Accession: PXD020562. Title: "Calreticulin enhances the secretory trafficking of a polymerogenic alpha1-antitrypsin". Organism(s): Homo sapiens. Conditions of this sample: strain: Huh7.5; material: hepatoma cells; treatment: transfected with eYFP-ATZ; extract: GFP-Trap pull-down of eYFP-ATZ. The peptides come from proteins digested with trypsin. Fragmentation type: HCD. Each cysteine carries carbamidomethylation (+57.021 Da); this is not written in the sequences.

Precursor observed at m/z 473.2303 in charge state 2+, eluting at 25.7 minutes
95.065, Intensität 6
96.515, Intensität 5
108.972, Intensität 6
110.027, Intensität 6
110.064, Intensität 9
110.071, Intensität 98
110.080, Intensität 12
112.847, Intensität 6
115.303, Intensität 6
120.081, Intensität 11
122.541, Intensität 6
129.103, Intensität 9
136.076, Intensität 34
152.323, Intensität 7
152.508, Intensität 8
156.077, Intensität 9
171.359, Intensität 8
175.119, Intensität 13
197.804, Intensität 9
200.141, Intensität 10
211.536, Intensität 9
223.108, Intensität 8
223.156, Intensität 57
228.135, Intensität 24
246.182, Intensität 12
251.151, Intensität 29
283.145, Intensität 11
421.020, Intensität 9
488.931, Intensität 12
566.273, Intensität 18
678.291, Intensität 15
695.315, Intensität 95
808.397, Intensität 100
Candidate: HLENNYR [probable]
Monoisotopic mass: 944.4464 Da
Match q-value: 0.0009
Source protein: Acyl-CoA:lysophosphatidylglycerol acyltransferase 1 (LPGAT1, Q92604)
Organism: Homo sapiens
Precursor neutral mass: 944.446 Da
Order not shown by the fragments: N4-Y6
Fragment ions:
immonium H	110.071
immonium Y	136.076
y1	175.119
a2	223.156
b2	251.151
y4	566.273
y5-17	678.291
y5	695.315
y6	808.397